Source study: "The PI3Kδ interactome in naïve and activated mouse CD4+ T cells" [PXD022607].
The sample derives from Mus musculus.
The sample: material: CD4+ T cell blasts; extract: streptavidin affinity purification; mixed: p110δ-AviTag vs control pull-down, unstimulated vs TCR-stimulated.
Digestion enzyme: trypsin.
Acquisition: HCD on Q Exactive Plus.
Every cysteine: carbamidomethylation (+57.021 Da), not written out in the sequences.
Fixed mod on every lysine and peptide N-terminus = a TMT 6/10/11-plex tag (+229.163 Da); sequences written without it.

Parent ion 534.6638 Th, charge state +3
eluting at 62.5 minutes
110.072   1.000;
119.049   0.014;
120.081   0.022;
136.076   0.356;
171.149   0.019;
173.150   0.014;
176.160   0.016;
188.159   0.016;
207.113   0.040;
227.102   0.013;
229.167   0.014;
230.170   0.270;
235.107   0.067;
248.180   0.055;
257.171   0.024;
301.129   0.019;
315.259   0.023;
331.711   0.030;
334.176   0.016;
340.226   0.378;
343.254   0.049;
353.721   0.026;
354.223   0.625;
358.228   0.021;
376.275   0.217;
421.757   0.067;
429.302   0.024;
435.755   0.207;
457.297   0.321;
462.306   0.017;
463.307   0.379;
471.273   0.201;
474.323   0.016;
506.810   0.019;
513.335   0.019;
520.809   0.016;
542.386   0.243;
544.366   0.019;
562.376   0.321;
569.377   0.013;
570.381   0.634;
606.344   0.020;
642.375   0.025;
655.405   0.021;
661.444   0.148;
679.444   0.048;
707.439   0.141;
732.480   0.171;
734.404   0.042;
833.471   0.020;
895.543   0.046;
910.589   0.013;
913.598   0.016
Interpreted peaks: 110.072 is imm. H, 136.076 is imm. Y, 207.113 is int(YA-28), 230.170 is intact tag, 235.107 is int(YA), 301.129 is int(HY), 315.259 is a1, 334.176 is int(YAV), 343.254 is b1, 354.223 is b4^2+, 358.228 is y5-17^2+, 376.275 is y1, 429.302 is a2, 435.755 is b5^2+, 457.297 is b2, 463.307 is y2, 471.273 is b6^2+, 520.809 is b7^2+, 542.386 is a3, 544.366 is y3-18, 562.376 is y3, 570.381 is b3, 661.444 is y4, 679.444 is a4, 707.439 is b4, 732.480 is y5, 895.543 is y6
Peptide call: LNLHYAVVSK
Reliability: firm
Other contenders: none in contention
PTMs: only the fixed ones; Theoretical neutral mass: 1600.9707 Da; Intensity explained: 86%; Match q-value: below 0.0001; Taxon: Mus musculus; Precursor neutral mass: 1600.970 Da